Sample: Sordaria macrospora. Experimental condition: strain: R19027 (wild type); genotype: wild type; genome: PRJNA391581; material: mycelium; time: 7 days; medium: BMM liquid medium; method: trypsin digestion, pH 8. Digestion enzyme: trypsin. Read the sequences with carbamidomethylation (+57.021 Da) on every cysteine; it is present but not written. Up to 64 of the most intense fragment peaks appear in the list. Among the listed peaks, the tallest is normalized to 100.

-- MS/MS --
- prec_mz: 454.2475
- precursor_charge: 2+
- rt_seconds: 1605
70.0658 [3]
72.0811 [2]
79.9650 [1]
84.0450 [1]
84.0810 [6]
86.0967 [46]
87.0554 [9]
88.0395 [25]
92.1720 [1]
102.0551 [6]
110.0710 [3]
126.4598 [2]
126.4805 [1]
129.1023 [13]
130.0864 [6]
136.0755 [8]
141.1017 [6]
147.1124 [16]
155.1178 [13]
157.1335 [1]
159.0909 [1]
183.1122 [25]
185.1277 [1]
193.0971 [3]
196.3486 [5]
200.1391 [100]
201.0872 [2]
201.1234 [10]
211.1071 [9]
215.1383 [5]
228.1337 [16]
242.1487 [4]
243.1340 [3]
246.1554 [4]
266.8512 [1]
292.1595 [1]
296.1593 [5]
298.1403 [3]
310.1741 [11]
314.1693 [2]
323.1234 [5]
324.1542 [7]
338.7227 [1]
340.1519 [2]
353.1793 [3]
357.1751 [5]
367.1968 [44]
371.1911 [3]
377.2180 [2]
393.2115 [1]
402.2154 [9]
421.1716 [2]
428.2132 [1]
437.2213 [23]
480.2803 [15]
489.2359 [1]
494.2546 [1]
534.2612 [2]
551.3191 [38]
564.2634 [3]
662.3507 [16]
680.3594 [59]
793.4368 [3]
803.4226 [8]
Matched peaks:
* 147.11 = y1
* 310.17 = y2
* 367.20 = y3
* 480.28 = y4
* 551.32 = y5
* 680.36 = y6
* 793.44 = y7
* 228.13 = b2
* 357.18 = b3
* 428.21 = b4
* 129.10 = y1-H2O
* 130.09 = y1-NH3
* 662.35 = y6-H2O
* 211.11 = b2-NH3
* 340.15 = b3-NH3
* 87.06 = a1
* 200.14 = a2
* 157.13 = internal AI-CO
* 185.13 = internal AI
* 201.09 = internal EA
* 215.14 = internal LE-CO
* 242.15 = internal AIG
* 243.13 = internal LE
* 296.16 = internal LEA-H2O
* 314.17 = internal LEA
* 371.19 = internal EAIG
* 84.05 = imm. E-H2O
* 84.08 = imm. K-NH3
* 86.10 = imm. L/I
* 102.06 = imm. E
* 136.08 = imm. Y
Peptide call: NLEAIGYK
Reliability: 0.99
Could also be: none
PTMs: none
Share of listed intensity explained: 72%
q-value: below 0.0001
Protein match: Presequence protease, mitochondrial (SMACR_03974, A0A8S9A2H5)
Residues: 995-1002
Taxon: Sordaria macrospora
Observed mass: 906.480 Da
Residues the ladder does not order: none